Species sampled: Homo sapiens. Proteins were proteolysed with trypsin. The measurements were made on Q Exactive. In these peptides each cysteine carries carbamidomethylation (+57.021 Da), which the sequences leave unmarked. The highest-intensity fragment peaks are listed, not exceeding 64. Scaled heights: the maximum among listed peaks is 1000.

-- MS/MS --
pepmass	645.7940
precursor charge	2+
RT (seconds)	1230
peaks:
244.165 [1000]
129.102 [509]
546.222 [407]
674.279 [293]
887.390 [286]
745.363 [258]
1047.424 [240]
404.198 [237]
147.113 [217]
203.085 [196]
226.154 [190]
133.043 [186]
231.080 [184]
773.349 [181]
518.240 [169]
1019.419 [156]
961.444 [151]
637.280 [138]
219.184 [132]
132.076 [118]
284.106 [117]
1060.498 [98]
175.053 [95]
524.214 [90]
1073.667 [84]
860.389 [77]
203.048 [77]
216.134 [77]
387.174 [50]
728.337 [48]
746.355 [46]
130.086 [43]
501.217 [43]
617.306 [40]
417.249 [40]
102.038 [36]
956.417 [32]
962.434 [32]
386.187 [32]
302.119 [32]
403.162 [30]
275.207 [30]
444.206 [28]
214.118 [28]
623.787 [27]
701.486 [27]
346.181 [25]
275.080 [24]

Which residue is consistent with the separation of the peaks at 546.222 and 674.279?
The peaks are 128.057 apart, matching glutamine (Q) with residue mass 128.059.

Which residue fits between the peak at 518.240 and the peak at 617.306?
The gap is 99.066, which matches valine (V), residue mass 99.068.

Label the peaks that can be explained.
ion	m/z
y1	147.113
y2	244.165
y3	404.198
y4	518.240
y5	617.306
y6	745.363
y7	860.389
y8	961.444
y9	1060.498
b2	231.080
b5	546.222
b6	674.279
b7	773.349
b8	887.390
b9	1047.424
y1-H2O	129.102
y1-NH3	130.086
y2-H2O	226.154
y3-H2O	386.187
y3-NH3	387.174
y4-NH3	501.217
y6-NH3	728.337
a2	203.085
precursor-NH3²⁺	637.280
int VN	214.118
int NC	275.080
int VTDQ	444.206
C(cam) immonium	133.043

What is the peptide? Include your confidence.
M[Oxidation]T[Dehydrated]VTDQVNCPK (prob. 0.90)

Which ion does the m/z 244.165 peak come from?
The peak at m/z 244.165 is the ion y2, which here means the last 2 residues (PK), charge 1+.

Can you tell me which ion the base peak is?
For m/z 244.165, the assignment is y2: the last 2 residues (PK), charge 1+.

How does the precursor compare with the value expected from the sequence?
The theoretical m/z is 645.7945, which gives an error of -0.7 ppm.